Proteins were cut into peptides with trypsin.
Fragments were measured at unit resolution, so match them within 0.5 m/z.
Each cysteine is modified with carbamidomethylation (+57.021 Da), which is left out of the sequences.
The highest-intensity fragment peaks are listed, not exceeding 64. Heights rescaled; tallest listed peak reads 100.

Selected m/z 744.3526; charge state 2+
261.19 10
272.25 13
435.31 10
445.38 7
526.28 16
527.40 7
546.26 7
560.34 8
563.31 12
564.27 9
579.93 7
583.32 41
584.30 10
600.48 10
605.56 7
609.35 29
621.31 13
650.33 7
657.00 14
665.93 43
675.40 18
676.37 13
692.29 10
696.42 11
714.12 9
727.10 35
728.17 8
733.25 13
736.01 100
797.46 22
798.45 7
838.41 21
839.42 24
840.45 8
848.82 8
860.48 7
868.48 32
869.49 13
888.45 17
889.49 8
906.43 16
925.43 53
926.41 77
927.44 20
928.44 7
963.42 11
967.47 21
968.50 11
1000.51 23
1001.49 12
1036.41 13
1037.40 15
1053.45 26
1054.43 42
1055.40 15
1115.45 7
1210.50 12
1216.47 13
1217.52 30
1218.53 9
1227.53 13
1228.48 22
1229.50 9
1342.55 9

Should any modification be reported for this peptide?
Nope.

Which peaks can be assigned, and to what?
261.19 y2; 445.38 y4; 560.34 y5; 675.40 y6; 838.41 y7; 925.43 y8; 1053.45 y9; 1216.47 y10; 272.25 b3; 435.31 b4; 563.31 b5; 650.33 b6; 1227.53 b11; 1036.41 y9-NH3; 546.26 b5-NH3; 1210.50 b11-NH3

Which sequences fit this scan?
#1 SALYQSYDDAINK [99%]

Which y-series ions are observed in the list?
y2, y4, y5, y6, y7, y8, y9 and y10.

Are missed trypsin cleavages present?
Zero missed sites.

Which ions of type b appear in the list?
b3, b4, b5, b6 and b11.